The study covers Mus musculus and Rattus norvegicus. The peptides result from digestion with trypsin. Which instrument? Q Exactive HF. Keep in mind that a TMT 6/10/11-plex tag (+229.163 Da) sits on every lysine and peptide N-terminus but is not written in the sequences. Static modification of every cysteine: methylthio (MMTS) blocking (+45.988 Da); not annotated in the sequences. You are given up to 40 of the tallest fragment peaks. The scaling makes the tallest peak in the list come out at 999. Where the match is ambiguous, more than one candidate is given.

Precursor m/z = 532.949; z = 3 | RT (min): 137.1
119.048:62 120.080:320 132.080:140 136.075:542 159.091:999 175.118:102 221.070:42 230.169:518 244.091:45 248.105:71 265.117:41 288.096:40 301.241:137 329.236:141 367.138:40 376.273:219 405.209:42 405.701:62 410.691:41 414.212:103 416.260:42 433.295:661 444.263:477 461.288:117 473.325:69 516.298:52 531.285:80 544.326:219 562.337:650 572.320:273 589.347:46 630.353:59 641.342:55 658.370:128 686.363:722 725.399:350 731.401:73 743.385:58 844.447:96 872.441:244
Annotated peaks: 136.075: immonium Y; 159.091: immonium W; 230.169: tag ion; 244.091: int. DQ; 301.241: a1; 329.236: b1; 376.273: y1; 433.295: y2; 444.263: b2; 544.326: a3; 562.337: y3; 572.320: b3; 658.370: a4; 686.363: b4; 725.399: y4; 844.447: a5; 872.441: b5
ID: VDQNWYEGK - secure
Formula: C67[13C]8H111N15[15N]2O21
Theoretical neutral mass: 1595.8350 Da
Share of listed intensity explained: 79%
Bond coverage: 8 of 8
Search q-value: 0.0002
Stretches of unproven order: none